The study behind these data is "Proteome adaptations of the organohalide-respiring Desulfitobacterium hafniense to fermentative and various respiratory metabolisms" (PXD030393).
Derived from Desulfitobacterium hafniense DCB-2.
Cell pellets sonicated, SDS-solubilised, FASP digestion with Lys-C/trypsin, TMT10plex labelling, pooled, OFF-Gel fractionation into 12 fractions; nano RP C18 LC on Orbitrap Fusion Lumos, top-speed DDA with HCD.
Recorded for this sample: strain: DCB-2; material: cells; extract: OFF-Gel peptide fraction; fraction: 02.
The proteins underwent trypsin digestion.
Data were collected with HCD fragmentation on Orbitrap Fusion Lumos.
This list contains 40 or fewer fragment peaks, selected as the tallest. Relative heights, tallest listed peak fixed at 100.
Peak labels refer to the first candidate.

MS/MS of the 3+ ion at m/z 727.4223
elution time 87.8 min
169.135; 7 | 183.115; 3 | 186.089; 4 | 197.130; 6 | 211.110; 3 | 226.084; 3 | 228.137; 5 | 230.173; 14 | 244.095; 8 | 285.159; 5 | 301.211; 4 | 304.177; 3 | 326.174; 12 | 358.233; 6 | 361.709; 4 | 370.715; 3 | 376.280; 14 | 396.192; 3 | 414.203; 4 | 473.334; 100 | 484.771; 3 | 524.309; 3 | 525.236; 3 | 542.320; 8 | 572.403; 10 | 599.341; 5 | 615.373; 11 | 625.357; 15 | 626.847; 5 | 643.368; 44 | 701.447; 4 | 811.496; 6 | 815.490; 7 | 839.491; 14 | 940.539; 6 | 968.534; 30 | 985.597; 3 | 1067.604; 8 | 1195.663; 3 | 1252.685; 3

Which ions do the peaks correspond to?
[(169.135, "int PV-CO"), (186.089, "int QG"), (197.130, "int PV"), (226.084, "int NE-H2O"), (228.137, "int VQ"), (230.173, "intact tag"), (244.095, "int NE"), (285.159, "int VQG"), (301.211, "b1+"), (326.174, "int PVE"), (358.233, "b2+"), (376.280, "y1+"), (414.203, "int EVQG"), (473.334, "y2+"), (524.309, "b4-H2O+"), (542.320, "b4+"), (572.403, "y3+"), (615.373, "a5+"), (625.357, "b5-H2O+"), (643.368, "b5+"), (701.447, "y4+"), (811.496, "a7+"), (815.490, "y5+"), (839.491, "b7+"), (940.539, "a8+"), (968.534, "b8+"), (985.597, "y7+"), (1067.604, "b9+"), (1195.663, "b10+"), (1252.685, "b11+")]

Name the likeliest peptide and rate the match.
[TMT6plex]-AGPSTPVEVQGLNEVPK[TMT6plex] - near certain

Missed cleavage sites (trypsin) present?
No missed sites.

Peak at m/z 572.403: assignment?
At m/z 572.403: y3+, corresponding to the last 3 residues (VPK), charge 1+.

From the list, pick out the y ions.
y1, y2, y3, y4, y5 and y7.

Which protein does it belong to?
Translation initiation factor IF-2 (infB, Q24UI6), residues 702 to 718.